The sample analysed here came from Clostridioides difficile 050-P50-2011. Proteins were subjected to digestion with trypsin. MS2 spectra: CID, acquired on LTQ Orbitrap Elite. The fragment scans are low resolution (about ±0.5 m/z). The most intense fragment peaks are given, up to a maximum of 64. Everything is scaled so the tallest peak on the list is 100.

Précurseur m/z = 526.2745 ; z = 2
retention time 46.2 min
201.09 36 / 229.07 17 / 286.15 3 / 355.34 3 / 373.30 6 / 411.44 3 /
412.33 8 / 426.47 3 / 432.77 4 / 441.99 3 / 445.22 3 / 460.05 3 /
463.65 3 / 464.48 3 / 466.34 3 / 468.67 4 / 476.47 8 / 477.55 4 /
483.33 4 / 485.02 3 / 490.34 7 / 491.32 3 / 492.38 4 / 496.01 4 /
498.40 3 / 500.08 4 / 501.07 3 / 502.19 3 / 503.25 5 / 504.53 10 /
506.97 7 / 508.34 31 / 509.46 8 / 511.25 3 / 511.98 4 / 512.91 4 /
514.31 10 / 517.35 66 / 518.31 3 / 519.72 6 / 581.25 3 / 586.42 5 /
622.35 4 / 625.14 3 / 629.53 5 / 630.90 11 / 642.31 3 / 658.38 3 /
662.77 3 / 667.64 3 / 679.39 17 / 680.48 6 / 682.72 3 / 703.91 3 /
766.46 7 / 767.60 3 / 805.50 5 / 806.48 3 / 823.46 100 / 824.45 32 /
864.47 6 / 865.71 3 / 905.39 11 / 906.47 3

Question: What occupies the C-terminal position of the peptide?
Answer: Lysine (K)

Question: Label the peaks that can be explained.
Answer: y(8) 823.46 | a(2) 201.09 | y(8) isotope 824.45 | b(2) 229.07 | y(6) 679.39 | b(9) 905.39 | y(7) 766.46 | b(4) 373.30 | y(6) isotope 680.48 | y(8)-H2O 805.50 | y(5) 622.35 | y(7) isotope 767.60 | b(9) isotope 906.47 | b(4)-H2O 355.34 | b(3) 286.15

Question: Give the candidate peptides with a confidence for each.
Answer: DIGSGSQFLK [almost certain, 99%]

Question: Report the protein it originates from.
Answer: Collagen-binding adhesin CbpA (cbpA, A0A9X8RI10), residues 605 to 614; it is shared, with other genes numbering 3.

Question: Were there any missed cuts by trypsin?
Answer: No site was missed.

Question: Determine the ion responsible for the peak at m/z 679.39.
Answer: m/z 679.39: y(6), the last 6 residues (GSQFLK), charge 1+.